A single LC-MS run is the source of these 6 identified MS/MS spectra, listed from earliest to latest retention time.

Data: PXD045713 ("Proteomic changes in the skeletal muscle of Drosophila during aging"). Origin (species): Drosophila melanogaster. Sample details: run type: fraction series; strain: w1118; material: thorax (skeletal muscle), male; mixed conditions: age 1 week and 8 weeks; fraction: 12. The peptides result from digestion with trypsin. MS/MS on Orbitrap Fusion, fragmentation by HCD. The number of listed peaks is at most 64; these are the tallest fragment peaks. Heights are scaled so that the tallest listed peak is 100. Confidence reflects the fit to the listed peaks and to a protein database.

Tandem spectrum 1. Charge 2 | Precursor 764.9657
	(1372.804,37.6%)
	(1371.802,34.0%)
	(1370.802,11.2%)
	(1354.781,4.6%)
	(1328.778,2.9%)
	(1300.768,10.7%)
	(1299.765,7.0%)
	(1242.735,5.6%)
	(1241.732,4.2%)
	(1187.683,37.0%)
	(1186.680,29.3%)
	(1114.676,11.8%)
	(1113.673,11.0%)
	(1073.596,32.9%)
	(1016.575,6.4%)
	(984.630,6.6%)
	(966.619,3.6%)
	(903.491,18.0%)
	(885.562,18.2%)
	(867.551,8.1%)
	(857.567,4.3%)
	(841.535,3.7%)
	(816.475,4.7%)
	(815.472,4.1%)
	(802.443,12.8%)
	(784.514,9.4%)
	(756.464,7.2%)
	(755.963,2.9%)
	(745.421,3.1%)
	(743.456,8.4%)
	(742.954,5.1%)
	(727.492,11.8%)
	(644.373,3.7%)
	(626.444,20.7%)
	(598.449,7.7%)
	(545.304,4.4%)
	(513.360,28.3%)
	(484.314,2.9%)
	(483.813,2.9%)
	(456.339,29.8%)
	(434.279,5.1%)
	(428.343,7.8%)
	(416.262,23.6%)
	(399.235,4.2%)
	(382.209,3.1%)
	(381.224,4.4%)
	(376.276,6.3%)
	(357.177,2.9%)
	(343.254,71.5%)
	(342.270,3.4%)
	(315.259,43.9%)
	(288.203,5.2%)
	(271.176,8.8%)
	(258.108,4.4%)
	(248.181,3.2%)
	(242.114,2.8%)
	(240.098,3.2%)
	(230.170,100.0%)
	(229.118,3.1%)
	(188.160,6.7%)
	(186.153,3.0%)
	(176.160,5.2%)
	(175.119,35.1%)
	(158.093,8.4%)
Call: (tmt)-LLGLTGTVEQIR 99%
Precursor error: -1.2 ppm
Intensity explained: 77%
Matched peaks:
| m/z | ion |
|---|---|
| 158.093 | y1-NH3 |
| 175.119 | y1 |
| 229.118 | VE internal |
| 230.170 | cleaved tag |
| 240.098 | EQ-H2O internal |
| 258.108 | EQ internal |
| 271.176 | y2-NH3 |
| 288.203 | y2 |
| 315.259 | a1 |
| 343.254 | b1 |
| 357.177 | VEQ internal |
| 399.235 | y3-NH3 |
| 416.262 | y3 |
| 428.343 | a2 |
| 456.339 | b2 |
| 513.360 | b3 |
| 545.304 | y4 |
| 598.449 | a4 |
| 626.444 | b4 |
| 644.373 | y5 |
| 727.492 | b5 |
| 745.421 | y6 |
| 755.963 | precursor-H2O++ |
| 784.514 | b6 |
| 802.443 | y7 |
| 857.567 | a7 |
| 867.551 | b7-H2O |
| 885.562 | b7 |
| 903.491 | y8 |
| 966.619 | b8-H2O |
| 984.630 | b8 |
| 1016.575 | y9 |
| 1073.596 | y10 |
| 1113.673 | b9 |
| 1114.676 | b9 iso1 |
| 1186.680 | y11 |
| 1187.683 | y11 iso1 |
| 1241.732 | b10 |
| 1242.735 | b10 iso1 |

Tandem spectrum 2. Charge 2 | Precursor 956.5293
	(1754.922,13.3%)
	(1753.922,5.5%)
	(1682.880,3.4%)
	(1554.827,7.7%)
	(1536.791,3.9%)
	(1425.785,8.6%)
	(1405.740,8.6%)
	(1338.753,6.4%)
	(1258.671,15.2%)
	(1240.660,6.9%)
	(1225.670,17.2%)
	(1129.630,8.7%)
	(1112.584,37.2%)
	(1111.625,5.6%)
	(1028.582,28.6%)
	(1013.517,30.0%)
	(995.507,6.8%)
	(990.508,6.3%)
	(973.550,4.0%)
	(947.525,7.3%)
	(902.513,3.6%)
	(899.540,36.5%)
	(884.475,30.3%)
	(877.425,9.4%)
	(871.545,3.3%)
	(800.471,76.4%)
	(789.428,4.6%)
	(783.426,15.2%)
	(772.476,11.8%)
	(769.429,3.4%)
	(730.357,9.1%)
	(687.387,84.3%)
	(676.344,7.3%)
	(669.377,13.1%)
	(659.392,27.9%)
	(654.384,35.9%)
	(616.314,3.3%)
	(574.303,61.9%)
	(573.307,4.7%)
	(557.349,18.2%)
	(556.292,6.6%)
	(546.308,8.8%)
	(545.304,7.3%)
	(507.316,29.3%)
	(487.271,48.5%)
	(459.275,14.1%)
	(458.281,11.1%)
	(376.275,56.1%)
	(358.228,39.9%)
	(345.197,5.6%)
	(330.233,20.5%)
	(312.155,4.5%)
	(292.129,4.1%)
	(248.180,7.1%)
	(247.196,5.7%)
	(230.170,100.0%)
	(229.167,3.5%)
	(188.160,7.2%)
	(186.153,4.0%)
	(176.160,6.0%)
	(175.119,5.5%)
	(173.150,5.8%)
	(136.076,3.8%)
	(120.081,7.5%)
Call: (tmt)-QESLIVETEFMK(tmt) 99%
Precursor error: +0.6 ppm
Intensity explained: 84%
Matched peaks:
| m/z | ion |
|---|---|
| 120.081 | imm F |
| 230.170 | cleaved tag |
| 330.233 | a1 |
| 358.228 | b1 |
| 376.275 | y1 |
| 459.275 | a2 |
| 487.271 | b2 |
| 507.316 | y2 |
| 546.308 | a3 |
| 556.292 | b3-H2O |
| 574.303 | b3 |
| 654.384 | y3 |
| 659.392 | a4 |
| 669.377 | b4-H2O |
| 687.387 | b4 |
| 772.476 | a5 |
| 783.426 | y4 |
| 800.471 | b5 |
| 871.545 | a6 |
| 884.475 | y5 |
| 899.540 | b6 |
| 947.525 | precursor-H2O++ |
| 995.507 | y6-H2O |
| 1013.517 | y6 |
| 1028.582 | b7 |
| 1111.625 | b8-H2O |
| 1112.584 | y7 |
| 1129.630 | b8 |
| 1225.670 | y8 |
| 1240.660 | b9-H2O |
| 1258.671 | b9 |
| 1338.753 | y9 |
| 1405.740 | b10 |
| 1425.785 | y10 |
| 1536.791 | b11 |
| 1554.827 | y11 |

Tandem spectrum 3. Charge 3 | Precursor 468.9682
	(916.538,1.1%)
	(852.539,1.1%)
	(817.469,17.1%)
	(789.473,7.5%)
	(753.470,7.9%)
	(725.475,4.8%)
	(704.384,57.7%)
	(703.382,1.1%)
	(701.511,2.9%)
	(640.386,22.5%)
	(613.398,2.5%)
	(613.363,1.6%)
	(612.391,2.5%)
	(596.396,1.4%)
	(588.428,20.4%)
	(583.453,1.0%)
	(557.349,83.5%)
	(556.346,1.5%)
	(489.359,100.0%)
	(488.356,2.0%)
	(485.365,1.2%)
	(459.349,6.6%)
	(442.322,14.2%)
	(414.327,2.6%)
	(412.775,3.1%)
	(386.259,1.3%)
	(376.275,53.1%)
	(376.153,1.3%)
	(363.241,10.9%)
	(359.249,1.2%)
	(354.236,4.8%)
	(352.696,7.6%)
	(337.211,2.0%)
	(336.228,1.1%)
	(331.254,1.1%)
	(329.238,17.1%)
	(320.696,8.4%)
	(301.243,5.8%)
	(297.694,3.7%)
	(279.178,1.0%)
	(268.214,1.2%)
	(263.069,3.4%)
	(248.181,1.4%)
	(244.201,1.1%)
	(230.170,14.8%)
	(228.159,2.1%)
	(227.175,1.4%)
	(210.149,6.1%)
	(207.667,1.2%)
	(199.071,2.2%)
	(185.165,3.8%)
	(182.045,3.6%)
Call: (tmt)-VIDM(ox)LVIK(tmt) 99%
Precursor error: +0.0 ppm
Intensity explained: 82%
Matched peaks:
| m/z | ion |
|---|---|
| 230.170 | cleaved tag |
| 263.069 | DM(ox) internal |
| 301.243 | a1 |
| 329.238 | b1 |
| 359.249 | y1-NH3 |
| 376.153 | IDM(ox) internal |
| 376.275 | y1 |
| 414.327 | a2 |
| 442.322 | b2 |
| 489.359 | y2 |
| 557.349 | b3 |
| 588.428 | y3 |
| 640.386 | b4-CH4SO |
| 701.511 | y4 |
| 704.384 | b4 |
| 753.470 | b5-CH4SO |
| 789.473 | a5 |
| 817.469 | b5 |
| 852.539 | b6-CH4SO |
| 916.538 | b6 |

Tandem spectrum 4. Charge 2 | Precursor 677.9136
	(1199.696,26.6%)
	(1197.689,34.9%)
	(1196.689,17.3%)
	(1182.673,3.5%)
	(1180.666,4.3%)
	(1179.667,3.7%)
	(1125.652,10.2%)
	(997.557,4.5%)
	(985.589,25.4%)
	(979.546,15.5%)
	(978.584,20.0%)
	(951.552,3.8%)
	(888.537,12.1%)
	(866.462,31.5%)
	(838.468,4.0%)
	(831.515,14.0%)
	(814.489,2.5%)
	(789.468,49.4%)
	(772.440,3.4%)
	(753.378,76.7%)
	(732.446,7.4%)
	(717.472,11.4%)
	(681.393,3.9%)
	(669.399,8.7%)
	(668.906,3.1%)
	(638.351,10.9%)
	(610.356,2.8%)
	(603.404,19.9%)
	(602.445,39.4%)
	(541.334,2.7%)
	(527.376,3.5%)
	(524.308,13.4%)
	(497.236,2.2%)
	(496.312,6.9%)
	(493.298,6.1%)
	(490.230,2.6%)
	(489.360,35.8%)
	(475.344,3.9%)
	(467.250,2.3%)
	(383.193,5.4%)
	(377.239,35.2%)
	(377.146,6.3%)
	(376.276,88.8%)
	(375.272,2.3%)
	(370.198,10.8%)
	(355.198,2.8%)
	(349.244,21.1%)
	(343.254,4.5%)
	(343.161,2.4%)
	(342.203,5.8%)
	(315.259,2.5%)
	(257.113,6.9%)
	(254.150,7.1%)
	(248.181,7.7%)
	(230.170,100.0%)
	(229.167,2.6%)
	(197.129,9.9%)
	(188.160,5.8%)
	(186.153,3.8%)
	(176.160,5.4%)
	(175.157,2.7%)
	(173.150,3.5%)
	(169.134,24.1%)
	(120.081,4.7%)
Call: (tmt)-FFNDLIK(tmt) 99%
Precursor error: +4.7 ppm
Intensity explained: 62%
Matched peaks:
| m/z | ion |
|---|---|
| 120.081 | imm F |
| 230.170 | cleaved tag |
| 342.203 | DLI internal |
| 343.161 | NDL internal |
| 349.244 | a1 |
| 376.276 | y1 |
| 377.146 | FND internal |
| 377.239 | b1 |
| 489.360 | y2 |
| 490.230 | FNDL internal |
| 496.312 | a2 |
| 524.308 | b2 |
| 602.445 | y3 |
| 610.356 | a3 |
| 638.351 | b3 |
| 668.906 | precursor-H2O++ |
| 669.399 | precursor-NH3++ |
| 717.472 | y4 |
| 753.378 | b4 |
| 814.489 | y5-NH3 |
| 831.515 | y5 |
| 838.468 | a5 |
| 866.462 | b5 |
| 951.552 | a6 |
| 978.584 | y6 |
| 979.546 | b6 |

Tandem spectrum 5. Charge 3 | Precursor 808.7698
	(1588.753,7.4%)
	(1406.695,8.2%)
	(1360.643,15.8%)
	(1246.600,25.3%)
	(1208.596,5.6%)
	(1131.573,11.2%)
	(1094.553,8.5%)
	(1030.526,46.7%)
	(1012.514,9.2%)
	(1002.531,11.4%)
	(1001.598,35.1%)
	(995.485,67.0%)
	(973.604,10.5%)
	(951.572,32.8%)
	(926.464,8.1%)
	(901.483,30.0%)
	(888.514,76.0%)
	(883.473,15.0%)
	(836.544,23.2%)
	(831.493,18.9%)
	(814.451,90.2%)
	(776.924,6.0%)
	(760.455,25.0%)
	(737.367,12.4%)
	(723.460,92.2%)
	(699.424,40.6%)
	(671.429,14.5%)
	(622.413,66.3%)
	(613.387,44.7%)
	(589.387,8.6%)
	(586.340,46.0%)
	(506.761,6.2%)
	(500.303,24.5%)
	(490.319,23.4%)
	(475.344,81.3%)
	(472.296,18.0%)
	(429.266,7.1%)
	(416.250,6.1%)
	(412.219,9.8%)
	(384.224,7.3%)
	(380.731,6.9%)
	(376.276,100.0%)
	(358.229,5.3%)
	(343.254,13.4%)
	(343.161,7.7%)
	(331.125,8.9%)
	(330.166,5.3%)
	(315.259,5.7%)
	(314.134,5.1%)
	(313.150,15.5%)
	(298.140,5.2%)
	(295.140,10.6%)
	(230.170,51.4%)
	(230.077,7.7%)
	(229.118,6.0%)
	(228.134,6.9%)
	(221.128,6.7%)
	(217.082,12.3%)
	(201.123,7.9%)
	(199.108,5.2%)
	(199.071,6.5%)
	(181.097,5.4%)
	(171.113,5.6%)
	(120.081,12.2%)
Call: (tmt)-LENIDSETDNLDITFVK(tmt) 99%
Precursor error: +1.6 ppm
Intensity explained: 65%
Matched peaks:
| m/z | ion |
|---|---|
| 120.081 | imm F |
| 199.071 | SE-H2O internal |
| 201.123 | ID-CO internal |
| 217.082 | SE internal |
| 228.134 | NI internal |
| 229.118 | ID internal |
| 230.077 | DN internal |
| 230.170 | cleaved tag |
| 315.259 | a1 |
| 330.166 | DIT internal |
| 331.125 | TDN internal |
| 343.161 | NID internal |
| 343.254 | b1 |
| 376.276 | y1 |
| 472.296 | b2 |
| 475.344 | y2 |
| 586.340 | b3 |
| 622.413 | y3 |
| 671.429 | a4 |
| 699.424 | b4 |
| 723.460 | y4 |
| 814.451 | b5 |
| 836.544 | y5 |
| 883.473 | b6-H2O |
| 901.483 | b6 |
| 951.572 | y6 |
| 1002.531 | a7 |
| 1012.514 | b7-H2O |
| 1030.526 | b7 |
| 1131.573 | b8 |
| 1246.600 | b9 |
| 1360.643 | b10 |
| 1588.753 | b12 |

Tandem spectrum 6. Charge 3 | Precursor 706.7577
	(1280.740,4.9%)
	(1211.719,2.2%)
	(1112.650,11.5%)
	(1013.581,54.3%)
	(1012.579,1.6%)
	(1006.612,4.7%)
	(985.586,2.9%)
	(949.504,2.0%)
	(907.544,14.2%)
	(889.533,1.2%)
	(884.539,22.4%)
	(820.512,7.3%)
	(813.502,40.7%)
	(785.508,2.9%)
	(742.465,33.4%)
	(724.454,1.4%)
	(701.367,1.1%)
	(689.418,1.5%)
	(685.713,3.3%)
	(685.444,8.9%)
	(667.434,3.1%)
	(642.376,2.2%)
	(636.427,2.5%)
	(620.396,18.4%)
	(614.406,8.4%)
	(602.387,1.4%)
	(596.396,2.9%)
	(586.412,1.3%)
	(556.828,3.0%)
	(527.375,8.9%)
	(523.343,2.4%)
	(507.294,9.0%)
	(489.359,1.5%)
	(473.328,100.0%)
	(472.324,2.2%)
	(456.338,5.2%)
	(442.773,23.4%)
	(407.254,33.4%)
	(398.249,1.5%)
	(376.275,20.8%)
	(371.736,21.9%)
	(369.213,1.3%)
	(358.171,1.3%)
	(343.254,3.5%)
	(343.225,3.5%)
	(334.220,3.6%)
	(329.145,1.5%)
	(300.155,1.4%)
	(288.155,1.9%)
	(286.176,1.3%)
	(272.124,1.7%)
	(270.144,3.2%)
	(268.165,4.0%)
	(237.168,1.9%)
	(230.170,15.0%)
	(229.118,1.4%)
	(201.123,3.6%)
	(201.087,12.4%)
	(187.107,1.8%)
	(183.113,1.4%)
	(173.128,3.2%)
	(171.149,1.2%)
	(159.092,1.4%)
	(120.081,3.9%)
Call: (tmt)-LLASAGAAEVVSISFPK(tmt) 99%
Precursor error: +0.5 ppm
Intensity explained: 78%
Matched peaks:
| m/z | ion |
|---|---|
| 120.081 | imm F |
| 173.128 | SI-CO internal |
| 183.113 | SI-H2O internal |
| 187.107 | VS internal |
| 201.087 | AE internal |
| 201.123 | SI internal |
| 229.118 | EV internal |
| 230.170 | cleaved tag |
| 237.168 | y2++ |
| 268.165 | VVS-H2O internal |
| 270.144 | SIS-H2O internal |
| 272.124 | AAE internal |
| 286.176 | VVS internal |
| 288.155 | SIS internal |
| 300.155 | AEV internal |
| 329.145 | GAAE internal |
| 343.254 | b1 |
| 376.275 | y1 |
| 456.338 | b2 |
| 473.328 | y2 |
| 527.375 | b3 |
| 586.412 | a4 |
| 596.396 | b4-H2O |
| 602.387 | y3-H2O |
| 614.406 | b4 |
| 620.396 | y3 |
| 667.434 | b5-H2O |
| 685.444 | b5 |
| 689.418 | y4-H2O |
| 724.454 | b6-H2O |
| 742.465 | b6 |
| 785.508 | a7 |
| 813.502 | b7 |
| 820.512 | y5 |
| 884.539 | b8 |
| 889.533 | y6-H2O |
| 907.544 | y6 |
| 985.586 | a9 |
| 1006.612 | y7 |
| 1013.581 | b9 |
| 1112.650 | b10 |
| 1211.719 | b11 |
| 1280.740 | b12-H2O |